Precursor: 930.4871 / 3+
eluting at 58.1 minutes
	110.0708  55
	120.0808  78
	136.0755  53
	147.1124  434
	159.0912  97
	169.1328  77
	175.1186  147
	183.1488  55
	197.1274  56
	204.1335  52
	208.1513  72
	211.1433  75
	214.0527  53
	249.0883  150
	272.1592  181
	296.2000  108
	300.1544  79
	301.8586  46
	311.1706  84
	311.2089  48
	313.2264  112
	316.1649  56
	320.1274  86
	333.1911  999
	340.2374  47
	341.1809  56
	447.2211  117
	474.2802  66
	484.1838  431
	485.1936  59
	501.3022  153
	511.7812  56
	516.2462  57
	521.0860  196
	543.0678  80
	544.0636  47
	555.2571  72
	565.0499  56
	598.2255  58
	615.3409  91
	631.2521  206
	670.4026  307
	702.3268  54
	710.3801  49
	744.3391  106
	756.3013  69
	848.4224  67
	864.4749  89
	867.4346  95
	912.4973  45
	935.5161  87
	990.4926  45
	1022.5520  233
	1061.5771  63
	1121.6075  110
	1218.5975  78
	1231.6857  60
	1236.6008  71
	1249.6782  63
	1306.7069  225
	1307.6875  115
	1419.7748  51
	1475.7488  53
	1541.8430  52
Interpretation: IPVNAGSIDM[Oxidation]LDQLGQVSAGHPVWLR
Probability: 0.90
Modified residues: oxidation on M10 | Calculated mass: 2788.4330 Da | Mass error: +2.3 ppm | Explained intensity: 25% | Backbone bonds with an ion: 11 of 25 | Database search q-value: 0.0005 | Precursor neutral mass: 2788.439 Da
Assigned peaks:
  670.4026 y5+
  1022.5520 y9+
  1306.7069 y12+
  175.1186 y1+
  1121.6075 y10+
  159.0912 Imm-W
  864.4749 y7+
  935.5161 y8+
  311.1706 int. PVN
  211.1433 b2+
  474.2802 y3+
  1249.6782 y11+
  511.7812 y9++
  183.1488 a2+
  110.0708 Imm-H
  1419.7748 y13+

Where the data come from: The enzyme used for digestion was trypsin. Fragmentation: HCD; instrument: Q Exactive.